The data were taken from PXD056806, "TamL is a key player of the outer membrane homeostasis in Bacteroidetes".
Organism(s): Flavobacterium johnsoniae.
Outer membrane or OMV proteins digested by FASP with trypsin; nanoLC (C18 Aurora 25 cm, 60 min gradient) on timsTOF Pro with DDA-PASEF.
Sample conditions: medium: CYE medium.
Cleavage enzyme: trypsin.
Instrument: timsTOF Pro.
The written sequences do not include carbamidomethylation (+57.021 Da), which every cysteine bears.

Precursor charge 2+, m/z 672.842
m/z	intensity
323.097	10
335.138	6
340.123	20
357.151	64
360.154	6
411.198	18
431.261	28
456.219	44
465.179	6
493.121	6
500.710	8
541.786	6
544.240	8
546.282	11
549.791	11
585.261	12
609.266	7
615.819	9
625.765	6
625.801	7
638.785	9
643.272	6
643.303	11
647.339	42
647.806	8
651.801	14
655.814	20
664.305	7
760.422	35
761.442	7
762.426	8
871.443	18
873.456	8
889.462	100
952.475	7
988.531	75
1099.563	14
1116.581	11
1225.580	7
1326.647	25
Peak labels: b3-17 = 340.12, b3 = 357.15, y4 = 431.26, b4 = 456.22, y5 = 546.28, y10-18^2 = 549.79, b5 = 585.26, y11^2 = 615.82, y6 = 647.34, y7 = 760.42, y8-18 = 871.44, y8 = 889.46, y9 = 988.53, y10-17 = 1099.56, y10 = 1116.58
Peptide matches:
* NNQVELTDNGIK (0.99)
PTMs: none
Formula: C55H93N17O22
Share of listed intensity explained: 68%
Bonds covered: 8 of 11
Protein: Protein translocase subunit SecA (secA, A0A1M5JL05)
Position in protein: 425-436
Precursor neutral mass: 1343.669 Da
Stretches of unproven order: N9-K12